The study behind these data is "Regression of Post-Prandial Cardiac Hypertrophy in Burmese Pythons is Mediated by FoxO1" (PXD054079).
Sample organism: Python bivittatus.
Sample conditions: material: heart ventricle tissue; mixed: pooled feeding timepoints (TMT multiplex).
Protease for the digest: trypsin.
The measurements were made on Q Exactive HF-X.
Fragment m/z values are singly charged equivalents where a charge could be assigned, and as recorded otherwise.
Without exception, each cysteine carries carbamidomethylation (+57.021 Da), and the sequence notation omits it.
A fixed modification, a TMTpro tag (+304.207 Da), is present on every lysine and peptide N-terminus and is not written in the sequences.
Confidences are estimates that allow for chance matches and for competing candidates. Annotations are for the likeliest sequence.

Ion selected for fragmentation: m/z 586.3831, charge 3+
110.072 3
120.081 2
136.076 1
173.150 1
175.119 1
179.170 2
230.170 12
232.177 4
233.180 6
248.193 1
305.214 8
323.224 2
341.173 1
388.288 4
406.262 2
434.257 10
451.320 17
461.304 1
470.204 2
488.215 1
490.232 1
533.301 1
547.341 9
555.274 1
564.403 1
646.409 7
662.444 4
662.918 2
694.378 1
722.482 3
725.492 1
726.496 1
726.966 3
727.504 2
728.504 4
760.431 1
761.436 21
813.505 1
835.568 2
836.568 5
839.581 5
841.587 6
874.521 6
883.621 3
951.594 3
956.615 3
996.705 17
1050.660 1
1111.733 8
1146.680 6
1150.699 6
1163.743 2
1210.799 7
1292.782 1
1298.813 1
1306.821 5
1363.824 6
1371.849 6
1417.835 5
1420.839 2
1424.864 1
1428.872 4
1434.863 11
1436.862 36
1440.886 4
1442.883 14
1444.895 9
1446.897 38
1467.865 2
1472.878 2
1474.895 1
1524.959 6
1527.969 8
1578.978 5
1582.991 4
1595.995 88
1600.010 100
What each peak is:
m/z 451.320: y1
m/z 883.621: y2
m/z 996.705: y3
m/z 1111.733: y4
m/z 1210.799: y5
m/z 662.444: y6^2+
m/z 434.257: b1
m/z 547.341: b2
m/z 646.409: b3
m/z 761.436: b4
m/z 874.521: b5
m/z 1306.821: b6
m/z 406.262: a1
m/z 305.214: tag ion
Ranked matches:
#1 ELVDIKK (90%)
#2 ELVDLKK (10%)
The I/L forms fit the peaks equally well.
Formula: C62[13C]21H144N12[15N]6O21
Precursor mass error: -0.3 ppm
Matched intensity: 21%
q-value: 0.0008
Observed mass: 1756.127 Da
Order not shown by the fragments: none